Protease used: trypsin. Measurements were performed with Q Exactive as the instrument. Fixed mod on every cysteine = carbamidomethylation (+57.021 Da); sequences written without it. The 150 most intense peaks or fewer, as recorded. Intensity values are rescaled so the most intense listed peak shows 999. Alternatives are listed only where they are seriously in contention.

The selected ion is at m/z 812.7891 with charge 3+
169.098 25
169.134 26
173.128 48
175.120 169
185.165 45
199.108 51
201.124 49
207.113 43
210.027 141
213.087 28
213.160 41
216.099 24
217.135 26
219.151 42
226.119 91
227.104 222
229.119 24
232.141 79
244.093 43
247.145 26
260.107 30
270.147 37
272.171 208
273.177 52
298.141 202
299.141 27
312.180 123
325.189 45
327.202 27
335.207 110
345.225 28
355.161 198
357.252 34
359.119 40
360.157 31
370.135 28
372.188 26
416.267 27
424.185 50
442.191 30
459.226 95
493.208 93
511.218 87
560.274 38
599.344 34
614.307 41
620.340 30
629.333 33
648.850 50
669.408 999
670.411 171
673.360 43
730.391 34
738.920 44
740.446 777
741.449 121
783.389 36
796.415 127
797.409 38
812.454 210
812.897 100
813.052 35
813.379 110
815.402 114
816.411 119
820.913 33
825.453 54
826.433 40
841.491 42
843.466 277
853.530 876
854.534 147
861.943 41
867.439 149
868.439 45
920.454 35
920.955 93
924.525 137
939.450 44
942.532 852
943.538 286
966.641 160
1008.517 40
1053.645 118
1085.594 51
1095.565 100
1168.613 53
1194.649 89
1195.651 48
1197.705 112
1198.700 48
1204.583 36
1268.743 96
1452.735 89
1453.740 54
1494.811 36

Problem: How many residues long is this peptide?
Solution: 24 amino acid residues.

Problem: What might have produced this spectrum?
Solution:
  TPFVDLGLVPEAGSSLLAPQVLGR - high

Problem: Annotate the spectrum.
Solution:
mz,ion
169.10,AP internal
173.13,SL-CO internal
175.12,y1
185.17,LV-CO internal
199.11,b2
201.12,SL internal
213.16,LV internal
216.10,AGS internal
219.15,FV-CO internal
226.12,PQ internal
227.10,PE internal
229.12,DL internal
232.14,y2
247.15,FV internal
298.14,PEA internal
299.14,PEA internal 13C
325.19,PQV internal
335.21,y6++
345.23,y3
355.16,PEAG internal
459.23,PFVD internal
560.27,b5
629.33,PFVDLG internal
669.41,y6
670.41,y6 13C
673.36,b6
738.92,y15-H2O++
740.45,y7
741.45,y7 13C
825.45,b8-H2O
843.47,b8
853.53,y8
854.53,y8 13C
924.53,b9-H2O
942.53,b9
943.54,b9 13C
1053.65,y10
1197.71,y12
1198.70,y12 13C
1268.74,y13
1452.74,b15-H2O
1453.74,b15-H2O 13C

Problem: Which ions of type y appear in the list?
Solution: y1, y2, y3, y6, y7, y8, y10, y12 and y13.

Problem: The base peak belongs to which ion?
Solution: The signal at m/z 669.408 is annotated y6: the last 6 residues (PQVLGR), charge 1+.

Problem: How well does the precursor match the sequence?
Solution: Theoretical m/z 812.7881; mass error +1.3 ppm.